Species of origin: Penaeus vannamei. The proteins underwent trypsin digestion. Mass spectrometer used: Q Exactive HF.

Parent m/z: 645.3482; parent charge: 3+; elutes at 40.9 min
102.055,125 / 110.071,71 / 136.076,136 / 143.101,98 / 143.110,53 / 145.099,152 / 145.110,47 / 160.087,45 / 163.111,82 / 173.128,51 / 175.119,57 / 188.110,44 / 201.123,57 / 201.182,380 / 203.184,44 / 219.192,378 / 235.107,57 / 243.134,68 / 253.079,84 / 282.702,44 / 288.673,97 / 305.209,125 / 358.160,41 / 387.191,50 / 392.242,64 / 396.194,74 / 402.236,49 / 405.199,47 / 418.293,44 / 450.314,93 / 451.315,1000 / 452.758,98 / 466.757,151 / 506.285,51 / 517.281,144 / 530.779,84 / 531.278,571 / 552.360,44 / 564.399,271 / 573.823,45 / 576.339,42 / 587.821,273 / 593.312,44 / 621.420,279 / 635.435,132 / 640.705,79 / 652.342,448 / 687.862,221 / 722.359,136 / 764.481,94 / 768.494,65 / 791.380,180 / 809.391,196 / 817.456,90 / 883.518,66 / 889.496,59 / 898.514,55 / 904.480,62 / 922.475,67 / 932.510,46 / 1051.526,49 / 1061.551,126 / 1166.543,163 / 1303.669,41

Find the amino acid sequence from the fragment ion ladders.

The precursor has m/z 645.3482 and charge 3+, which gives a neutral mass of 1933.023 Da.

y ladder from the C-terminus, baseline water + proton = 19.018:
y1 451.315: +432.297 = K(+304.21)
y2 564.399: +113.084 = L/I
y3 621.420: +57.021 = G
y4 768.494: +147.074 = F
y5 883.518: +115.024 = D
Final y -> MH+: 1050.51 = a gap, left open

Beginning at a proton (1.007), read the b ions from the N-terminus:
b1 392.242: +391.235 = S with the terminal +304.21
b ion 506.285: +114.043 = maybe N, or G + G
b ion 593.312: +87.027 = S
b ion 722.359: +129.047 = E
b ion 809.391: +87.032 = S
b ion 922.475: +113.084 = L/I
b ion 1051.526: +129.051 = E
b ion 1166.543: +115.017 = D

Putting the steps together: [iTRAQ8plex]-S<gap 114.043>SESLEDFGLK[iTRAQ8plex]. This is not a full sequence. L stands for leucine or isoleucine, which have the same mass.

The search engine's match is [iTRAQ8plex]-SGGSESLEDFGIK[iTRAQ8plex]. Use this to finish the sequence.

GG weighs 114.043, for the gap of 114.043.
Calculated mass 1933.025 Da; observed 1933.023 Da.

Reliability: 0.99
Marked peaks: [(451.315, "y1"), (564.399, "y2"), (282.702, "y2^2"), (621.420, "y3"), (768.494, "y4"), (883.518, "y5"), (392.242, "b1"), (506.285, "b3"), (593.312, "b4"), (722.359, "b5"), (809.391, "b6"), (922.475, "b7"), (1051.526, "b8"), (1166.543, "b9"), (791.380, "b6-H2O"), (358.160, "internal LED"), (102.055, "imm. E"), (305.209, "whole tag")]